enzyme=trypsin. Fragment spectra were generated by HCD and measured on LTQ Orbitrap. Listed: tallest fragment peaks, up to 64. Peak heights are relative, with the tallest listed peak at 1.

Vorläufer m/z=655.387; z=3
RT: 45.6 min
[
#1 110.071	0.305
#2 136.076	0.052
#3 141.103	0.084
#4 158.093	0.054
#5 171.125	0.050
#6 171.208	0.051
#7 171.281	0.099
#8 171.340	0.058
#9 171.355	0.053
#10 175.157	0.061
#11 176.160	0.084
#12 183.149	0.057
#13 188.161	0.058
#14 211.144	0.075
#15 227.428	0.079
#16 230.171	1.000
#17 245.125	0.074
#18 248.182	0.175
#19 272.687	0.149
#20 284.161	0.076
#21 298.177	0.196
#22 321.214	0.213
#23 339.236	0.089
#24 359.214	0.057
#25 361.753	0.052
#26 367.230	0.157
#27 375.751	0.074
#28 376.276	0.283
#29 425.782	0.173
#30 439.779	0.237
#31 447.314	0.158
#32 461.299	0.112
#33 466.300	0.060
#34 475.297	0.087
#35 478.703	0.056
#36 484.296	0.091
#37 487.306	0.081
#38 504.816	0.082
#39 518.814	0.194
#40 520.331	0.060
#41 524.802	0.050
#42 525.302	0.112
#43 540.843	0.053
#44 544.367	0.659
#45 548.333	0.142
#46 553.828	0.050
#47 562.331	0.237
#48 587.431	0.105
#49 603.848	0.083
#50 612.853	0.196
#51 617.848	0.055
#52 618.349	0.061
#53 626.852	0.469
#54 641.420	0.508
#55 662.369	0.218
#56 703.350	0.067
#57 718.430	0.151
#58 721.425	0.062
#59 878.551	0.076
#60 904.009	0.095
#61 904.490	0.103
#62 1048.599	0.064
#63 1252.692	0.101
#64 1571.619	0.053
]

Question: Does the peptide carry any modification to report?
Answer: Yes. On the peptide: a TMT 6/10/11-plex tag on the N-terminus, a TMT 6/10/11-plex tag on K1 and a TMT 6/10/11-plex tag on K12.

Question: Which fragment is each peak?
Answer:
  376.276 y1
  447.314 y2
  544.367 y3
  272.687 y3²⁺
  641.420 y4
  321.214 y4²⁺
  587.431 b1
  375.751 b2²⁺
  878.551 b3
  439.779 b3²⁺
  475.297 b4²⁺
  518.814 b5²⁺
  562.331 b6²⁺
  1252.692 b7
  626.852 b7²⁺
  662.369 b8²⁺
  617.848 b7-H2O²⁺
  136.076 immonium Y
  230.171 intact tag
  618.349 b7-H2O²⁺+i

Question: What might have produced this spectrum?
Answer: [+229.1629]-K[+229.1629]YQASSEAPPAK[+229.1629], 99%

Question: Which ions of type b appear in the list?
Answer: b1, b2, b3, b4, b5, b6, b7 and b8.

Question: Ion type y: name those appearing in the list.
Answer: y1, y2, y3 and y4.

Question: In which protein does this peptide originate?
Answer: ATP-dependent DNA helicase DDX31 (DDX31, Q9H8H2), residues 138 to 149.